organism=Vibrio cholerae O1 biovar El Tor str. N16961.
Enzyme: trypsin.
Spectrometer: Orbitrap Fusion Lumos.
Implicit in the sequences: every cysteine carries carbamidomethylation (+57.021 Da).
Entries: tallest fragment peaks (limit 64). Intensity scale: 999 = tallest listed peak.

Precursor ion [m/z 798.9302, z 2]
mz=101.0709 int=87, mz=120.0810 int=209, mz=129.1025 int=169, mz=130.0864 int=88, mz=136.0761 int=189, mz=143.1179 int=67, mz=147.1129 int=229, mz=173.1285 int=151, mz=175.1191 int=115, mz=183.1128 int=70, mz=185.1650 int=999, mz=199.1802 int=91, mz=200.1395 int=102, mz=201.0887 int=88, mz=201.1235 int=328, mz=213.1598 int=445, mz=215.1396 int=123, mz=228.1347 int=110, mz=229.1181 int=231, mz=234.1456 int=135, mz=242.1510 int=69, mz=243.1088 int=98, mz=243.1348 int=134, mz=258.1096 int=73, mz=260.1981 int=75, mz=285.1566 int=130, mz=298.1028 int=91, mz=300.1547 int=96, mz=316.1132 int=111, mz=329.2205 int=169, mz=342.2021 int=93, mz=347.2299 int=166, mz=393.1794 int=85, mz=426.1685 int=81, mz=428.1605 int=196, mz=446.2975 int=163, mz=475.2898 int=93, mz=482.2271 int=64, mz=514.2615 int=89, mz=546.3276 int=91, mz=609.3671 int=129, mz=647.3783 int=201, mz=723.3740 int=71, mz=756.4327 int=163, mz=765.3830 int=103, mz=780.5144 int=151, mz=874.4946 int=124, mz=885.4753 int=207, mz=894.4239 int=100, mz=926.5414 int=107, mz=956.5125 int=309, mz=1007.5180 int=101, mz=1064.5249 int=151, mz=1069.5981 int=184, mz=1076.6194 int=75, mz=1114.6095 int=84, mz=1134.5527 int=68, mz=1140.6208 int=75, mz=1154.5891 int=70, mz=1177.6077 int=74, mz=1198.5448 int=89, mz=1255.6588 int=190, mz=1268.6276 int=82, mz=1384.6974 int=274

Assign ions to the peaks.
120.08 (immonium F) | 129.10 (y1-H2O) | 130.09 (y1-NH3) | 136.08 (immonium Y) | 147.11 (y1) | 173.13 (int LS-CO) | 183.11 (int LS-H2O) | 185.17 (a2) | 201.09 (int AE) | 201.12 (int LS) | 213.16 (b2) | 215.14 (int IE-CO) | 234.15 (y2) | 243.13 (int IE) | 298.10 (int EGE-H2O) | 300.15 (int IEG) | 316.11 (int EGE) | 329.22 (y3-H2O) | 342.20 (b3) | 347.23 (y3) | 446.30 (y4) | 609.37 (y5) | 756.43 (y6) | 885.48 (y7) | 956.51 (y8) | 1069.60 (y9) | 1255.66 (y11) | 1384.70 (y12)

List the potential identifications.
VIEGELAEFYVLSK (very strong, 99%)

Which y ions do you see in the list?
y1, y2, y3, y4, y5, y6, y7, y8, y9, y11 and y12.

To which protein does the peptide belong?
Lipoprotein (VC_1962, Q9KQN6), residues 149 to 162.

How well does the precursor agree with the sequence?
Calculated m/z 798.9296 implies an error of +0.7 ppm.

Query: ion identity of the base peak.
The identity of the m/z 185.1650 peak is a2: the first 2 residues (VI), charge 1+, minus CO.